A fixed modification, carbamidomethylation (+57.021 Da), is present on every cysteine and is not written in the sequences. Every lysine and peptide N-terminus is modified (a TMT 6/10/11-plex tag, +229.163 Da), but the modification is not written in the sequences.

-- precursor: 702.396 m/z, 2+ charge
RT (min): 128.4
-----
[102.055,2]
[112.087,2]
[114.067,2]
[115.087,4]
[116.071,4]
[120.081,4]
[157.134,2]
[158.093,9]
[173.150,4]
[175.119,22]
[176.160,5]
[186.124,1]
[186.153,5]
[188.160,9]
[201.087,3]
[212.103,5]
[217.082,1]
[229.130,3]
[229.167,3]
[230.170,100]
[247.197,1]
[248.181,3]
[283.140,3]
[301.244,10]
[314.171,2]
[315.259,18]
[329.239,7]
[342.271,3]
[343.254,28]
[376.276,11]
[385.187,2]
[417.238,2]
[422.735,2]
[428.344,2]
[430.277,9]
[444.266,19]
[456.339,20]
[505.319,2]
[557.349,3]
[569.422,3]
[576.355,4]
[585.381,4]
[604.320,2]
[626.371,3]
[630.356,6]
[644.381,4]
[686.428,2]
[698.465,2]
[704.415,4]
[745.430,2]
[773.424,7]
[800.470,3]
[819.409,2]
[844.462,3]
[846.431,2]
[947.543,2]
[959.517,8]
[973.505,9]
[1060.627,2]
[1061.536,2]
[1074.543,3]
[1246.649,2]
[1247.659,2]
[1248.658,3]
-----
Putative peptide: VDLSEAELAAR picked at isotope +1
Estimated confidence: highly likely
Other possibilities: -
PTMs: only the fixed ones
Calculated mass: 1401.7666 Da
Bonds covered: 8 of 10
Observed mass: 1402.777 Da (M+1 peak)
Fragment matches:
ion	m/z
y(1)	175.119
y(4)	430.277
y(6)	630.356
y(8)	846.431
y(9)	959.517
y(10)	1074.543
b(1)	329.239
b(2)	444.266
b(3)	557.349
b(4)	644.381
b(5)	773.424
b(6)	844.462
b(7)	973.505
y(1)-NH3	158.093
y(2)-NH3	229.130
b(4)-H2O	626.371
a(1)	301.244
a(5)	745.430
internal AEL	314.171
immonium E	102.055
immonium R-NH3	112.087
tag ion	230.170
Likely interfering peptide: LLETNPNAFR (2+), giving b(2) 456.339, b(3) 585.381, y(5) 604.320, b(4) 686.428, b(5) 800.470, y(7) 819.409, y(9) 1061.536

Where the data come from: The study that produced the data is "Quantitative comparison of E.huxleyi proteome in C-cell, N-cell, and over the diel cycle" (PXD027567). In terms of species, the sample is from Emiliania huxleyi. Peptides were produced with trypsin as the protease. The fragmentation method was HCD, and the measurements were made on Q Exactive HF.